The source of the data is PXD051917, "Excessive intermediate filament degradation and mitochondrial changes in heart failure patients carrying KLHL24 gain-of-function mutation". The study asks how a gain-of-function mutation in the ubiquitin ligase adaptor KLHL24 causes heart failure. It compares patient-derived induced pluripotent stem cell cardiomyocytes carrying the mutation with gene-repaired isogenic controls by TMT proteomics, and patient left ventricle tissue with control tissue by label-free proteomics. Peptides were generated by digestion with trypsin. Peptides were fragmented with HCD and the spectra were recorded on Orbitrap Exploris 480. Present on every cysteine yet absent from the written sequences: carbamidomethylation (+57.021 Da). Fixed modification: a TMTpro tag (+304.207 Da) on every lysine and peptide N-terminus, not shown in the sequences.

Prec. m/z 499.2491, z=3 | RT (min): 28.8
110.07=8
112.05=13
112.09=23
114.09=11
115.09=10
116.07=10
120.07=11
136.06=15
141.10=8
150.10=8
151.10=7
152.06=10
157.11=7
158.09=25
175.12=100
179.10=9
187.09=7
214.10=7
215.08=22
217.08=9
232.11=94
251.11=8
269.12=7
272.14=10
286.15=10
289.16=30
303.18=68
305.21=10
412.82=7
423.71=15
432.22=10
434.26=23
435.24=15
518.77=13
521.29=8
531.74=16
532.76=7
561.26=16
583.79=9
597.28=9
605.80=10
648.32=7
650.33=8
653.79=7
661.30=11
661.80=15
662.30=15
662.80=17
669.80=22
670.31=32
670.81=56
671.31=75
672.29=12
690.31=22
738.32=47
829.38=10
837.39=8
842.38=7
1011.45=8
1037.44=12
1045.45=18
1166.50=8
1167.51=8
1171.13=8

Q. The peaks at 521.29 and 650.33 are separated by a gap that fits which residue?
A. The interval measures 129.04 and matches glutamate (E), residue mass 129.04.

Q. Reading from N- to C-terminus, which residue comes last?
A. Arginine (R).

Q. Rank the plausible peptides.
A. ESEREEEQR (near certain)

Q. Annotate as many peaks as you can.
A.
112.09,R-NH3 immonium
157.11,y1-H2O
158.09,y1-NH3
175.12,y1
286.15,y2-NH3
303.18,y2
305.21,cleaved tag
423.71,y6(2+)
432.22,y3
434.26,b1
521.29,b2
531.74,y8(2+)
532.76,b6(2+)
561.26,y4
597.28,b7(2+)
650.33,b3
672.29,y5-H2O
690.31,y5
829.38,y6-NH3
1045.45,y8-NH3